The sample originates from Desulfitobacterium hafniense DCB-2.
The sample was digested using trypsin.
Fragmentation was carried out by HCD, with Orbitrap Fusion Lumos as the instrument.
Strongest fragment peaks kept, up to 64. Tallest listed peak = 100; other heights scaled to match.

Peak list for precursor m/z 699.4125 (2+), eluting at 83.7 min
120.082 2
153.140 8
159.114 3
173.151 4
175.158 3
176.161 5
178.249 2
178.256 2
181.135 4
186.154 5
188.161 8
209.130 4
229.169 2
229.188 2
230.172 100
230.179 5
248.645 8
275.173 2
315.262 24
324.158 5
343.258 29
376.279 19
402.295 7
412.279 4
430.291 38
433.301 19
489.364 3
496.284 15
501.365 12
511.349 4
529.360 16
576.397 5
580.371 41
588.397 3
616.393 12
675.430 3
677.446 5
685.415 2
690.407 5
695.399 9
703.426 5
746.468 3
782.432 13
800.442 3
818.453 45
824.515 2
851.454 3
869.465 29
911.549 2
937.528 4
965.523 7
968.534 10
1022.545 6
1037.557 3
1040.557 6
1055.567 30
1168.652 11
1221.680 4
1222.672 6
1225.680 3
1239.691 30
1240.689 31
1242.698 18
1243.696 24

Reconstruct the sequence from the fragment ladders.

For the precursor at m/z 699.4125 in charge state 2+, the neutral mass is 1396.810 Da.

y ladder, starting at 19.018 for water plus a proton, read from the C-terminus:
y1 376.279: +357.261 = K(+229.16)
y2 433.301: +57.022 = G
y3 580.371: +147.070 = F
y4 695.399: +115.028 = D
y5 782.432: +87.033 = S
y6 869.465: +87.033 = S
y7 968.534: +99.069 = V
y8 1055.567: +87.033 = S
From the last y ion to the whole peptide (MH+): 342.25 = L/I with the terminal +229.16

Start at 1.007 (a proton) and follow the b series from the N-terminus:
b1 343.258: +342.251 = L/I with the terminal +229.16
b2 430.291: +87.033 = S
b3 529.360: +99.069 = V
b4 616.393: +87.033 = S
b5 703.426: +87.033 = S
b6 818.453: +115.027 = D
b7 965.523: +147.070 = F
b8 1022.545: +57.022 = G
From the end of the b ladder to the whole peptide (MH+, less water): 357.26 = K(+229.16)

It matches (tmt)-LSVSSDFGK(tmt), which is 1396.797 Da by calculation. Caveat: nothing in these steps tells L from I.

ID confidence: near certain, 99%
Labelled peaks: 376.28 y1 +K(tmt); 433.30 y2 +G; 580.37 y3 +F; 695.40 y4 +D; 782.43 y5 +S; 869.47 y6 +S; 968.53 y7 +V; 1055.57 y8 +S; 343.26 b1 +(tmt)-L; 430.29 b2 +S; 529.36 b3 +V; 616.39 b4 +S; 703.43 b5 +S; 818.45 b6 +D; 965.52 b7 +F; 1022.55 b8 +G; 851.45 y6-H2O; 1037.56 y8-H2O; 412.28 b2-H2O; 511.35 b3-H2O; 685.42 b5-H2O; 800.44 b6-H2O; 315.26 a1; 402.30 a2; 501.37 a3; 588.40 a4; 675.43 a5; 937.53 a7; 690.41 precursor-H2O²⁺; 120.08 F immonium; 230.17 whole tag